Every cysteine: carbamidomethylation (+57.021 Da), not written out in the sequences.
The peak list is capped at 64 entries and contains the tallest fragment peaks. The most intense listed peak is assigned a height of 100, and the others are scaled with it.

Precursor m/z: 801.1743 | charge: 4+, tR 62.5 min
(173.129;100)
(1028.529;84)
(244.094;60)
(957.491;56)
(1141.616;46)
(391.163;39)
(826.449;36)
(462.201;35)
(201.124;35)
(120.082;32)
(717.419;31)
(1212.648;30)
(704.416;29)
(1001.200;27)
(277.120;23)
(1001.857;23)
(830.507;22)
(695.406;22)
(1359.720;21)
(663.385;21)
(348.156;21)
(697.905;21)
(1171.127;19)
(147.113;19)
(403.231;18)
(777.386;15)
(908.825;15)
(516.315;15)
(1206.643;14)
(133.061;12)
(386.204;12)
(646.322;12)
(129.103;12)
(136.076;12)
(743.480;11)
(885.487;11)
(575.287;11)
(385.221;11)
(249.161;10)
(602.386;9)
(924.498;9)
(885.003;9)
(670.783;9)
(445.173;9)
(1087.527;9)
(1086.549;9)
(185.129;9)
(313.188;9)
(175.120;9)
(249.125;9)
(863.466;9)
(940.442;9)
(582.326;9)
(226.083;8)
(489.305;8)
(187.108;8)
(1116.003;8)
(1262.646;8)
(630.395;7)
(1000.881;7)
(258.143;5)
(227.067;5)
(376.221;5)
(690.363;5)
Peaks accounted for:
147.113	y1 +K
403.231	y3 +QQ
516.315	y4 +I
663.385	y5 +F
826.449	y6 +Y
957.491	y7 +M
1028.529	y8 +A
1141.616	y9 +L
1212.648	y10 +A
1359.720	y11 +F
129.103	y1-H2O
258.143	y2-NH3
385.221	y3-H2O
386.204	y3-NH3
391.163	internal DQF
462.201	internal DQFA
120.082	F immonium
136.076	Y immonium
Best hit: [Carbamyl]-WALADTRQTGKLSKDQFALAMYFIQQK 90%
Modified residues: carbamylation on the N-terminus
Calculated mass: 3200.6441 Da
Matched intensity: 40%
Protein match: Epidermal growth factor receptor substrate 15-like 1 (EPS15L1, Q9UBC2)
Precursor neutral mass: 3200.668 Da
Order taken from the database: W1-Q16

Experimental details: The material is from Homo sapiens. Fragmentation mode: HCD.